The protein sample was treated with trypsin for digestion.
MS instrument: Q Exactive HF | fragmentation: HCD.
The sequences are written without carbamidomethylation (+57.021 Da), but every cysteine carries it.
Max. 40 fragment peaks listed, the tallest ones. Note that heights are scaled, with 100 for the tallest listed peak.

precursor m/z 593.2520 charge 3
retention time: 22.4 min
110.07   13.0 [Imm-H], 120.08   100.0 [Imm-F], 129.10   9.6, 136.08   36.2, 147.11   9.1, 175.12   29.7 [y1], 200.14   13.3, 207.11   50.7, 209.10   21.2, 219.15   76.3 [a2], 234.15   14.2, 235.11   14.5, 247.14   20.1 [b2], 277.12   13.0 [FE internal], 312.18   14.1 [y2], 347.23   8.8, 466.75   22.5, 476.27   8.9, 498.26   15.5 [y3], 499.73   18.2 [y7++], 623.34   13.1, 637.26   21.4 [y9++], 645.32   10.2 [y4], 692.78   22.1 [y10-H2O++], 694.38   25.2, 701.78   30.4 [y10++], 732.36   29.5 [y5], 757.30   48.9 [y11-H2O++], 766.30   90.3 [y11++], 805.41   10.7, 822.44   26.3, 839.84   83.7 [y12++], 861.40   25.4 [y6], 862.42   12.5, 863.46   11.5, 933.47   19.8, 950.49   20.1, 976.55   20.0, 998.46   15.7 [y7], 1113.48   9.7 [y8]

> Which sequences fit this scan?
VFEECDHESFWHR
Estimated confidence: 0.99
Apparently also in the isolation window: AYQQAFEISK [z=2] - y1 147.11, y2 234.15, b2 235.11, y3 347.23, y4 476.27, y5 623.34, y6 694.38, y8 950.49